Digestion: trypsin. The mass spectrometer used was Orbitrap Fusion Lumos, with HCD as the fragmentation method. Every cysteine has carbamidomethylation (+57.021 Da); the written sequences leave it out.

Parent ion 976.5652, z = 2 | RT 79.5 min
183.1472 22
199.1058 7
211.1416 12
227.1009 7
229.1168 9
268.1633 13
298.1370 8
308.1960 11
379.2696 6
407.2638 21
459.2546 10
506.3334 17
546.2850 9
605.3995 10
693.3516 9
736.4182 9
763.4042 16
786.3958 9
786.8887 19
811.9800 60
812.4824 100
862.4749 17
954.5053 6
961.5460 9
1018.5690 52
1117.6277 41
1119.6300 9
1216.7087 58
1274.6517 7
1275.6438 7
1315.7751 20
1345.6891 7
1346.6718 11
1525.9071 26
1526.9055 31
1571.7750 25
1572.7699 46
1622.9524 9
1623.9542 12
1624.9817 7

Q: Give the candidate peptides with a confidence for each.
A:
* VETPPLVVVGVVGYVATPR, high

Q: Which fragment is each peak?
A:
* 183.15 = PL-CO internal
* 199.11 = TP internal
* 211.14 = PL internal
* 229.12 = b2
* 308.20 = PPL internal
* 407.26 = PPLV internal
* 506.33 = PPLVV internal
* 605.40 = PPLVVV internal
* 736.42 = b7
* 763.40 = y7
* 811.98 = y16++
* 812.48 = y16++ iso1
* 862.47 = y8
* 961.55 = y9
* 1018.57 = y10
* 1117.63 = y11
* 1216.71 = y12
* 1315.78 = y13
* 1525.91 = y15
* 1526.91 = y15 iso1
* 1622.95 = y16
* 1623.95 = y16 iso1

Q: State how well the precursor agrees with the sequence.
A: From the calculated m/z, 976.5644, an error of +0.8 ppm follows.

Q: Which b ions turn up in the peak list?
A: b2 and b7.

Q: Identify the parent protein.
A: Large ribosomal subunit protein uL3-like (Rpl3l, E9PWZ3), residues 79 to 97.